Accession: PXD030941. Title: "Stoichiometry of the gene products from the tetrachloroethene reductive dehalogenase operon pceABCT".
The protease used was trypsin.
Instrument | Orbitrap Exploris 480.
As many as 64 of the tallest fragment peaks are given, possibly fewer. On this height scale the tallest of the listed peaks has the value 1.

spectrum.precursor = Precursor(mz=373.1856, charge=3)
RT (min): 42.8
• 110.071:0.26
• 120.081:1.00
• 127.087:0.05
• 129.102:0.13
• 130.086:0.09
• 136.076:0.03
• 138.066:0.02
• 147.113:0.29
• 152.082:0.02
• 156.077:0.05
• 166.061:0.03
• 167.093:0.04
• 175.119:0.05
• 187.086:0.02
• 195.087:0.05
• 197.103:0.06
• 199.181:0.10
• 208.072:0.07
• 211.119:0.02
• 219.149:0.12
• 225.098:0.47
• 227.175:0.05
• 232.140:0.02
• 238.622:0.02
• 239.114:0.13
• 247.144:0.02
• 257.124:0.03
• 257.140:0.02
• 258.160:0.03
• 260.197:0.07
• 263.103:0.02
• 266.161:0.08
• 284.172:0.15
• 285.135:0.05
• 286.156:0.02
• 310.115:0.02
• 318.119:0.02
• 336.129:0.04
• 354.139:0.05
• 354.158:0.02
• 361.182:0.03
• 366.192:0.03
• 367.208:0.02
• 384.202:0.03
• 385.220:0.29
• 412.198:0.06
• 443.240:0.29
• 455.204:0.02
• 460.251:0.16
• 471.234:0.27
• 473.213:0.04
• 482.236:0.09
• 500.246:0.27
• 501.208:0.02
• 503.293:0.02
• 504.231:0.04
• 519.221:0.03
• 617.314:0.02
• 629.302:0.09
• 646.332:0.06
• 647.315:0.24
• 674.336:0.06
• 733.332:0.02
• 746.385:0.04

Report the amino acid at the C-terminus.
K, that is, lysine.

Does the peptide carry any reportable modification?
No modification to report.

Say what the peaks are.
147.113,y1 +K
284.172,y2 +H
385.220,y3 +T
500.246,y4 +D
647.315,y5 +F
746.385,y6 +V
225.098,b2 +SH
471.234,b4 +FV
733.332,b6 +FD
129.102,y1-18
130.086,y1-17
266.161,y2-18
367.208,y3-18
482.236,y4-18
629.302,y5-18
354.158,b3-18
197.103,a2
443.240,a4
211.119,internal TH-28
219.149,internal FV-28
239.114,internal TH
247.144,internal FV
257.140,internal HF-28
263.103,internal FD
285.135,internal HF
336.129,internal DTH-18
354.139,internal DTH
384.202,internal HFV
501.208,internal FDTH
110.071,imm. H
120.081,imm. F

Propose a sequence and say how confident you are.
SHFVFDTHK
Match probability: 99%
Alternative assignments: none in contention